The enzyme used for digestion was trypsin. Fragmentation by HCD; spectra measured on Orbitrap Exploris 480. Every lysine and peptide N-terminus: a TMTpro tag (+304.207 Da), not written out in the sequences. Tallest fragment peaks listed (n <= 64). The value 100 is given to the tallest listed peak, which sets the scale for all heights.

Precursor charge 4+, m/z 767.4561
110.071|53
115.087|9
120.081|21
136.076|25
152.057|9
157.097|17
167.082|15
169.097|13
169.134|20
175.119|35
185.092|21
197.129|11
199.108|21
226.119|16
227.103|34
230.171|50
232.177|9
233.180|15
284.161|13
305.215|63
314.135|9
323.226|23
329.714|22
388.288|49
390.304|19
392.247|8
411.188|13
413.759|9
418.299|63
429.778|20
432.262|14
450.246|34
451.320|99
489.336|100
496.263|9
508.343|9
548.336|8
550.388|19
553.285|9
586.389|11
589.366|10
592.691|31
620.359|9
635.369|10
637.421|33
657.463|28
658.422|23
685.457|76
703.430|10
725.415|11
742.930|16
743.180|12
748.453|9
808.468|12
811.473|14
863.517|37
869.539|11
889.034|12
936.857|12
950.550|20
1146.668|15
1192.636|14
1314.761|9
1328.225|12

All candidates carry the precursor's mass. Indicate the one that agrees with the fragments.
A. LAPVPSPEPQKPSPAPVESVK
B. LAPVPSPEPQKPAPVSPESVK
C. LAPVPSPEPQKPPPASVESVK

Candidate B: LAPVPSPEPQKPAPVSPESVK. b and y ions matched: 9 for A, 13 for B and 9 for C.

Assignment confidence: 99%
Annotation: 284.161 int(VPS), 305.215 tag ion, 314.135 int(SPE), 390.304 a1, 411.188 int(PSPE), 418.299 b1, 432.262 y5++, 451.320 y1, 489.336 b2, 550.388 y2, 586.389 b3, 637.421 y3, 657.463 a4, 658.422 int(PQK), 685.457 b4, 748.453 y4-H2O, 863.517 y5, 869.539 b6, 950.550 y6, 1146.668 y8, 1314.761 y10